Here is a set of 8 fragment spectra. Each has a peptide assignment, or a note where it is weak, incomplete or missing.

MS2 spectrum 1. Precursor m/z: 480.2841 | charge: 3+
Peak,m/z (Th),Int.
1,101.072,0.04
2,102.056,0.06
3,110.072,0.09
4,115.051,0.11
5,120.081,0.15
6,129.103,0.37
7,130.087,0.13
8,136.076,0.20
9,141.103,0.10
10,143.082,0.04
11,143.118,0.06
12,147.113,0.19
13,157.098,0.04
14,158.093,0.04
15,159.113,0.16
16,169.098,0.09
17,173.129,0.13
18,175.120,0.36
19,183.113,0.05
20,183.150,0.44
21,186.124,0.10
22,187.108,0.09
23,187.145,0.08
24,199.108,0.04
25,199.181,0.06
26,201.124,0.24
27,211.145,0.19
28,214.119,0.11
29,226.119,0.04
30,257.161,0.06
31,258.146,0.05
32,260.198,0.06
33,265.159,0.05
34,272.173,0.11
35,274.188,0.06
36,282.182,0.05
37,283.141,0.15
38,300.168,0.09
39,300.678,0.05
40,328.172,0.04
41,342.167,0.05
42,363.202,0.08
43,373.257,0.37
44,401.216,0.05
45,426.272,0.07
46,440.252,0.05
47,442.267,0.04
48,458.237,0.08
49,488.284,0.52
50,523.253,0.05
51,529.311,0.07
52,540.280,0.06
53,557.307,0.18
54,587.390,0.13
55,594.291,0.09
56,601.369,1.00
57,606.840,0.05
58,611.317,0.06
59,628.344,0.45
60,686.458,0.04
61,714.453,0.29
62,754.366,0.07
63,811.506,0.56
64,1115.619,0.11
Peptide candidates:
* NK(cam)TGVAPIIDVVR (0.65)
* (cam)-NKTGVAPIIDVVR (0.05)
Positional isomers that this scan does not fully resolve.
Fragment ions, assuming the first: 129.103 = internal GV-CO | 141.103 = internal AP-CO | 157.098 = internal GV | 158.093 = y(1)-NH3 | 169.098 = internal AP | 175.120 = y(1) | 183.150 = internal PI-CO | 211.145 = internal PI | 257.161 = y(2)-NH3 | 258.146 = internal TGV | 272.173 = a(2) | 274.188 = y(2) | 282.182 = internal API | 283.141 = b(2)-NH3 | 300.168 = b(2) | 363.202 = b(7)++ | 373.257 = y(3) | 401.216 = b(3) | 458.237 = b(4) | 488.284 = y(4) | 529.311 = a(5) | 540.280 = b(5)-NH3 | 557.307 = b(5) | 601.369 = y(5) | 611.317 = b(6)-NH3 | 628.344 = b(6) | 714.453 = y(6) | 811.506 = y(7)

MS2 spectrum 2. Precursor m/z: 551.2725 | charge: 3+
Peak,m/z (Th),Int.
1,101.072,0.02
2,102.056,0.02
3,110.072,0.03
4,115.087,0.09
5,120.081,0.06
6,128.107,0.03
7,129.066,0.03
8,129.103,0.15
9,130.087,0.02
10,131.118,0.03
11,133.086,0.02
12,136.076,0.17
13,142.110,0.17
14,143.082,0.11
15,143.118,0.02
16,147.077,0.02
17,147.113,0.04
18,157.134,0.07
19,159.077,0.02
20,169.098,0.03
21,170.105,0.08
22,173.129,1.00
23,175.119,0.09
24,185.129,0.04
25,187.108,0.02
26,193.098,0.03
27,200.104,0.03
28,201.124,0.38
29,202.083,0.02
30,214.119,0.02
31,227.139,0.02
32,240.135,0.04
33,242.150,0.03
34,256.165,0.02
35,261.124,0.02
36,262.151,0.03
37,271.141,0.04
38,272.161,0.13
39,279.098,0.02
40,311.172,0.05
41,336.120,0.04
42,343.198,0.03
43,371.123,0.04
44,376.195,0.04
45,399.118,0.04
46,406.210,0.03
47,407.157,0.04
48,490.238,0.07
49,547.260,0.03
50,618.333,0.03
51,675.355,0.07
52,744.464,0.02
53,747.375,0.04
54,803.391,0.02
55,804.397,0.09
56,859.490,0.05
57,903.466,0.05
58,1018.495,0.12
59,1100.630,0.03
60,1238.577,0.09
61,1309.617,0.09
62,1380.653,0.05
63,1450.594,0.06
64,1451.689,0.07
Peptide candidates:
* SLAAAGYDVEK(cam)NNSR (0.50)
* SLAAAGYDVE(cam)KNNSR (0.25)
Positional isomers that this scan does not fully resolve.
Fragment ions, assuming the first: 101.072 = internal AG-CO | 102.056 = Imm-E | 115.087 = internal AA-CO | 129.066 = internal AG | 136.076 = Imm-Y | 143.082 = internal AA | 157.134 = internal LA-CO | 173.129 = a(2) | 175.119 = y(1) | 185.129 = internal LA | 200.104 = internal AAG | 201.124 = b(2) | 202.083 = internal NS | 214.119 = internal AAA | 256.165 = internal LAA | 262.151 = y(2) | 271.141 = internal AAAG | 272.161 = b(3) | 279.098 = internal YD | 336.120 = internal GYD | 343.198 = b(4) | 376.195 = y(3) | 407.157 = internal AGYD | 490.238 = y(4) | 675.355 = y(5) | 804.397 = y(6) | 903.466 = y(7) | 1018.495 = y(8) | 1238.577 = y(10) | 1309.617 = y(11) | 1380.653 = y(12) | 1451.689 = y(13)

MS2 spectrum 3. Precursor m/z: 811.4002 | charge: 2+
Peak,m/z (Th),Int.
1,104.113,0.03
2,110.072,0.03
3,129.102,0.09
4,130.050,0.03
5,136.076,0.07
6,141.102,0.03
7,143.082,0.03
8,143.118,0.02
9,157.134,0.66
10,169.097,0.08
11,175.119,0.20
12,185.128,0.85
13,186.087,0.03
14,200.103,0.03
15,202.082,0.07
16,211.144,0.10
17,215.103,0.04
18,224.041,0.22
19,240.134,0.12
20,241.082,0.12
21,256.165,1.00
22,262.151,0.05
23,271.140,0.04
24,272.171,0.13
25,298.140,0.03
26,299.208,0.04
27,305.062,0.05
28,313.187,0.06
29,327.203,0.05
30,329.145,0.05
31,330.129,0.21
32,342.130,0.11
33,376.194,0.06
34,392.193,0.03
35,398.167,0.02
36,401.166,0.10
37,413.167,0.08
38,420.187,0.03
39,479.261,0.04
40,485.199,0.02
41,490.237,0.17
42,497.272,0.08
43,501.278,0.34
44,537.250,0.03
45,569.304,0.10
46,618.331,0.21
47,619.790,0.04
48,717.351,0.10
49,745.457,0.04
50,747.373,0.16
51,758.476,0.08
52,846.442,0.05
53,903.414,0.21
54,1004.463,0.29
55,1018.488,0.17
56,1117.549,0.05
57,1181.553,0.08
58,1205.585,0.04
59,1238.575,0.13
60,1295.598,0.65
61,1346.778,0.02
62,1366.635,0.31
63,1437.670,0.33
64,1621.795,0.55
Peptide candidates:
* ALAAGGYD(cam)VEKNNSR (0.90)
Modifications: carbamidomethylation on D8
Precursor mass error: +0.2 ppm
Intensity explained: 69%
Order not fixed by the main ion series: A1-L2
Fragment ions: 136.076 = Imm-Y | 143.082 = internal AA | 157.134 = a(2) | 175.119 = y(1) | 185.128 = b(2) | 186.087 = internal AGG | 200.103 = internal AAG | 202.082 = internal NS | 256.165 = b(3) | 262.151 = y(2) | 299.208 = a(4) | 313.187 = internal LAAG | 327.203 = b(4) | 376.194 = y(3) | 401.166 = internal D(cam)VE | 490.237 = y(4) | 618.331 = y(5) | 619.790 = y(10)++ | 747.373 = y(6) | 846.442 = y(7) | 1004.463 = b(10) | 1018.488 = y(8) | 1181.553 = y(9) | 1238.575 = y(10) | 1295.598 = y(11) | 1366.635 = y(12) | 1437.670 = y(13) | 1621.795 = precursor

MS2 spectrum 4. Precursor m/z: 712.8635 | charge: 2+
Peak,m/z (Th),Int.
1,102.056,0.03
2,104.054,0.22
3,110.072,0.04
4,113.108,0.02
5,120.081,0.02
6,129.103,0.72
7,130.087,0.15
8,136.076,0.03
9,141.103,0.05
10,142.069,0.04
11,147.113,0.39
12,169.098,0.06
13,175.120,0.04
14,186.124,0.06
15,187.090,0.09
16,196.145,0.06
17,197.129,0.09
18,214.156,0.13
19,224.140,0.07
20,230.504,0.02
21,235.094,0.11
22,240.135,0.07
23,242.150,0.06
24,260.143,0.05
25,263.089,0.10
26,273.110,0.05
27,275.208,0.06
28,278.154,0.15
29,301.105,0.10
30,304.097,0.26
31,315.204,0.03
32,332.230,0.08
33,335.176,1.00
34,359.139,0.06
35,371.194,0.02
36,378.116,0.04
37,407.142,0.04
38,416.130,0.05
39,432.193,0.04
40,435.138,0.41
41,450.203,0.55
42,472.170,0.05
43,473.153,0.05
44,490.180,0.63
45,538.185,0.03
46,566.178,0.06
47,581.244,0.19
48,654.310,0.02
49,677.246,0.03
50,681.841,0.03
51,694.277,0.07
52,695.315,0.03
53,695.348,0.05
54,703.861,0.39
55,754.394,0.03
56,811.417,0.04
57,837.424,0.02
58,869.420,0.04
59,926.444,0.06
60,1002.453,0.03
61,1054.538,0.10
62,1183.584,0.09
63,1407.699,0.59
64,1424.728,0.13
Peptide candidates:
* QLEKD(cam)FNSMKK (0.50)
* QLEK(cam)DFNSMKK (0.20)
* QLEKDFNSMK(cam)K (0.05)
Positional isomers that this scan does not fully resolve.
Fragment ions, assuming the first: 102.056 = Imm-E | 104.054 = Imm-M | 120.081 = Imm-F | 129.103 = y(1)-H2O | 130.087 = y(1)-NH3 | 147.113 = y(1) | 214.156 = a(2) | 224.140 = b(2)-H2O | 242.150 = b(2) | 275.208 = y(2) | 371.194 = b(3) | 654.310 = b(5)-NH3 | 703.861 = precursor-H2O++ | 754.394 = y(6) | 926.444 = y(7) | 1002.453 = b(8)-NH3 | 1054.538 = y(8) | 1183.584 = y(9) | 1424.728 = precursor

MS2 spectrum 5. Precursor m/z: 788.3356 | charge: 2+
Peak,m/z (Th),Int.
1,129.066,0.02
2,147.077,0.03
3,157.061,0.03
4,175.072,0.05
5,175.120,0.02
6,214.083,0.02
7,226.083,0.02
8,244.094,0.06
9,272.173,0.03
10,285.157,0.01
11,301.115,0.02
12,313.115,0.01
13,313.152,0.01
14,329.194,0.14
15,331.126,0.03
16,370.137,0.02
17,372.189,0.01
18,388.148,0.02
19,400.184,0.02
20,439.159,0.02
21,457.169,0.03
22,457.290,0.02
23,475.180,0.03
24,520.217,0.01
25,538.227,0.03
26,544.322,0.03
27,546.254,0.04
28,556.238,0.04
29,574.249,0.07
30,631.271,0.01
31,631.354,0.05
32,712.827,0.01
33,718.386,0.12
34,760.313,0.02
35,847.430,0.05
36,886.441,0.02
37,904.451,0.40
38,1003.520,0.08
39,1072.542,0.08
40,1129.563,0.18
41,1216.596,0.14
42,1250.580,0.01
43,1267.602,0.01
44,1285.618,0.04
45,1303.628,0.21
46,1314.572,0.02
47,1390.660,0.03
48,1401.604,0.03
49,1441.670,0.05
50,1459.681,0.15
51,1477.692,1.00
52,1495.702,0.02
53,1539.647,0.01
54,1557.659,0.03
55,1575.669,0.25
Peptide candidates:
* SSSSGS(ph)VGESSSKGPR (0.95)
Modifications: phosphorylation on S6
Precursor mass error: -0.5 ppm
Intensity explained: 57%
Source protein: Keratin, type I cytoskeletal 10 (KRT10, P13645)
Location: 568-583
Order not fixed by the main ion series: S4-S6
Fragment ions: 147.077 = a(2) | 157.061 = b(2)-H2O | 175.072 = b(2) | 175.120 = y(1) | 244.094 = b(3)-H2O | 272.173 = y(2) | 329.194 = y(3) | 331.126 = b(4)-H2O | 388.148 = b(5)-H2O | 457.290 = y(4) | 475.180 = b(6)-H3PO4 | 544.322 = y(5) | 574.249 = b(7)-H3PO4 | 631.271 = b(8)-H3PO4 | 631.354 = y(6) | 718.386 = y(7) | 760.313 = b(9)-H3PO4 | 847.430 = y(8) | 886.441 = y(9)-H2O | 904.451 = y(9) | 1003.520 = y(10) | 1072.542 = y(11)-H3PO4 | 1129.563 = y(12)-H3PO4 | 1216.596 = y(13)-H3PO4 | 1303.628 = y(14)-H3PO4 | 1314.572 = y(13) | 1390.660 = y(15)-H3PO4 | 1401.604 = y(14) | 1575.669 = precursor

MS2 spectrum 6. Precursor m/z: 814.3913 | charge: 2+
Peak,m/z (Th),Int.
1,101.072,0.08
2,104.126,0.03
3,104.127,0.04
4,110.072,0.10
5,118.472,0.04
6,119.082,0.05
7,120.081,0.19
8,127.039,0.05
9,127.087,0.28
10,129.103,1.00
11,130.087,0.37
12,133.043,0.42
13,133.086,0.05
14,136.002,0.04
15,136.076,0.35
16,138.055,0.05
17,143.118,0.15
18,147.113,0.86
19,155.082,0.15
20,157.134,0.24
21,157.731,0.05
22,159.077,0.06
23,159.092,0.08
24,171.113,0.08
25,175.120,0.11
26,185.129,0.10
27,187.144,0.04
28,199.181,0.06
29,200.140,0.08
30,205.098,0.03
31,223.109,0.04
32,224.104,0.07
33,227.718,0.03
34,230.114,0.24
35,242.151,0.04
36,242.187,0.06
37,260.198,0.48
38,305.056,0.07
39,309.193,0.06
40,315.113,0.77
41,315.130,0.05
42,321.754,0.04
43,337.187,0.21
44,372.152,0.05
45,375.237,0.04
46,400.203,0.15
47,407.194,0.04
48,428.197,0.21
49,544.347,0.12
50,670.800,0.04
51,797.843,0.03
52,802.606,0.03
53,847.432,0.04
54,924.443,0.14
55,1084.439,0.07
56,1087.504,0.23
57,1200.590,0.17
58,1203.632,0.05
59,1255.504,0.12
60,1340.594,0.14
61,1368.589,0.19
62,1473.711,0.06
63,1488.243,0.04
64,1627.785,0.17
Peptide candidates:
* GPC(cam)IIYNEDNGIIK and a sodium ion in place of a proton (+21.982 Da), position not fixed by the fragments (0.90)
Source protein: Large ribosomal subunit protein uL4 (Rpl4, Q9D8E6)
Location: 206-219
Fragment ions: 127.087 = a(2) | 129.103 = y(1)-H2O | 130.087 = y(1)-NH3 | 133.043 = Imm-C(cam) | 136.076 = Imm-Y | 143.118 = internal GI-CO | 147.113 = y(1) | 155.082 = b(2) | 171.113 = internal GI | 242.187 = y(2)-H2O | 260.198 = y(2) | 315.113 = b(3) | 400.203 = a(4) | 428.197 = b(4) | 544.347 = y(5) | 924.443 = y(8) | 1084.439 = b(9) | 1087.504 = y(9) | 1200.590 = y(10) | 1255.504 = b(11) | 1340.594 = a(12) | 1368.589 = b(12) | 1473.711 = y(12) | 1627.785 = precursor

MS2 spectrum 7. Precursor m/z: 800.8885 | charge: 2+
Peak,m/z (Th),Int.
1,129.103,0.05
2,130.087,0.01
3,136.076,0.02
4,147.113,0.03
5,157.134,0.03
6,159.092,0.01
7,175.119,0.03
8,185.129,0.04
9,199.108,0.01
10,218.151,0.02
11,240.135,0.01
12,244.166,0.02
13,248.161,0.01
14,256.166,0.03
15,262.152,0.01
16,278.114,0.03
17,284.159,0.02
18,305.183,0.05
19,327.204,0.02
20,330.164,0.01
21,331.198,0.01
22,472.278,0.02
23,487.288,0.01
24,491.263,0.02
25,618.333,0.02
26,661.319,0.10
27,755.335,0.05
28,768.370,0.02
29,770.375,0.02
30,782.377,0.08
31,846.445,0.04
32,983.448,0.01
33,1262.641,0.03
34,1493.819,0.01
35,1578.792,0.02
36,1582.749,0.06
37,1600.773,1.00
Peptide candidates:
* ALAAAGYDVEKNNSR and a sodium ion in place of a proton (+21.982 Da), position not fixed by the fragments (0.90)
Fragment ions: 136.076 = Imm-Y | 157.134 = a(2) | 175.119 = y(1) | 185.129 = b(2) | 256.166 = b(3) | 262.152 = y(2) | 327.204 = b(4) | 661.319 = b(13)-H2O++ | 755.335 = b(8) | 846.445 = y(7) | 983.448 = b(10) | 1600.773 = precursor

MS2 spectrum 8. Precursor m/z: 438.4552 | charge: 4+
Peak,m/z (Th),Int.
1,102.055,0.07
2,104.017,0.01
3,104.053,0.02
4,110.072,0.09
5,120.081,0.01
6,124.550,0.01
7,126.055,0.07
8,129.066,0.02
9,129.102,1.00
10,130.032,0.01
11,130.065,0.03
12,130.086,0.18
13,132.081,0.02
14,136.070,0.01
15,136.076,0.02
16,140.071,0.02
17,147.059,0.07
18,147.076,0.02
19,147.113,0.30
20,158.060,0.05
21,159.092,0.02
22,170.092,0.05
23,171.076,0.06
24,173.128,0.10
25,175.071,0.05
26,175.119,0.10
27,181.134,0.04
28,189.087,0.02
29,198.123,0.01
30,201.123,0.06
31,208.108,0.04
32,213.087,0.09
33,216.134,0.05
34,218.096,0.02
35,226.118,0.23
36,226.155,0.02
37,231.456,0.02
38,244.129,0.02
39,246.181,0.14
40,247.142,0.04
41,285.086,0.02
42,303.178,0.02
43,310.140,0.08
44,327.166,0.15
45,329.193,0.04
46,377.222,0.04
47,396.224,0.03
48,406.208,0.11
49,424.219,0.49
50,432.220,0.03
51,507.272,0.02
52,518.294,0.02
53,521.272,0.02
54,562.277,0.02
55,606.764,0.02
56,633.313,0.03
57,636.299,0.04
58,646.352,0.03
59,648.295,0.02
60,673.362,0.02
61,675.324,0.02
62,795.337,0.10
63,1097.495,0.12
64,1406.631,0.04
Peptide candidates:
* ESKPPDSSKD(me)EC(cam)MVK (0.55)
* ESKPPDSSKDE(me)C(cam)MVK (0.30)
Positional isomers that this scan does not fully resolve.
Source protein: Serotransferrin (TF, Q29443)
Location: 351-365
Fragment ions, assuming the first: 102.055 = a(1) | 104.053 = Imm-M | 129.102 = y(1)-H2O | 130.086 = y(1)-NH3 | 147.113 = y(1) | 189.087 = a(2) | 246.181 = y(2) | 310.140 = internal PPD | 327.166 = b(3)-H2O | 377.222 = y(3) | 424.219 = b(4)-H2O | 521.272 = b(5)-H2O | 606.764 = y(10)++ | 636.299 = b(6)-H2O | 795.337 = y(6) | 1097.495 = y(9) | 1406.631 = y(12)

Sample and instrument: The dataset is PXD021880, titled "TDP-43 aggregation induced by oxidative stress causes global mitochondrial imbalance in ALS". Origin (species): Mus musculus. For digestion, trypsin was used. Measurements were performed with Q Exactive HF as the instrument. Processing: isotope clusters collapsed and converted to charge 1; other peaks left as measured.